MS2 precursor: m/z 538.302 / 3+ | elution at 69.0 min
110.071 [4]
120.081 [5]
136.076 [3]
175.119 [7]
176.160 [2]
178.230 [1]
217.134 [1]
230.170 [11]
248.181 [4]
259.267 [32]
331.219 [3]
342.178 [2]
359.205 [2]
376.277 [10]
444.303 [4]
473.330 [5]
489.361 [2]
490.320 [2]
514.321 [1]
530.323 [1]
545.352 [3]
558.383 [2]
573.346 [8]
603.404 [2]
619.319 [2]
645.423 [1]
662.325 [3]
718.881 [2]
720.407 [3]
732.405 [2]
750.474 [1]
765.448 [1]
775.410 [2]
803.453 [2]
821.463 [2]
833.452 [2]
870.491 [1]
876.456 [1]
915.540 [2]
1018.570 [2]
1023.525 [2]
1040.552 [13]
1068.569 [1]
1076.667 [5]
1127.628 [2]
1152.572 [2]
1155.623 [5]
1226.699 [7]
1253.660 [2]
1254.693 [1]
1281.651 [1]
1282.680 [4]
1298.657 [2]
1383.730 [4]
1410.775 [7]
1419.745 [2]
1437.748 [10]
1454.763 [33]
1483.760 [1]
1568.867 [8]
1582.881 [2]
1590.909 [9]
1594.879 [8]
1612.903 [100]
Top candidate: unknown
Neutral mass: 1611.884 Da

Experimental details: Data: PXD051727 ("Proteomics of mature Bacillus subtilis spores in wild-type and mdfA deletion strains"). Sampled organism(s): Bacillus subtilis PY79. Conditions of this sample: strain: PY79; material: mature spores; extract: high pH reversed-phase peptide fraction; fraction: 5. The digest was prepared with trypsin. Instrument | Orbitrap Fusion.